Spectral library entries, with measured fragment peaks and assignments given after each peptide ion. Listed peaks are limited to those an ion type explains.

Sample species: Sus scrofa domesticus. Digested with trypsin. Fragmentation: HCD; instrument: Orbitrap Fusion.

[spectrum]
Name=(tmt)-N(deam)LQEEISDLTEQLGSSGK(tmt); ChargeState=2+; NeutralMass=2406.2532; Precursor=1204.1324
230.170/91 = intact tag,
345.197/100 = b1,
376.276/34 = y1,
433.296/15 = y2,
458.280/16 = b2,
520.331/9 = y3,
586.343/10 = b3,
607.361/13 = y4,
664.380/34 = y5,
715.379/8 = b4,
777.468/19 = y6,
816.426/8 = a5,
844.425/25 = b5,
1034.562/16 = y8,
1159.563/11 = b8,
1195.628/10 = p-NH3^2
Posterior probability: 0.99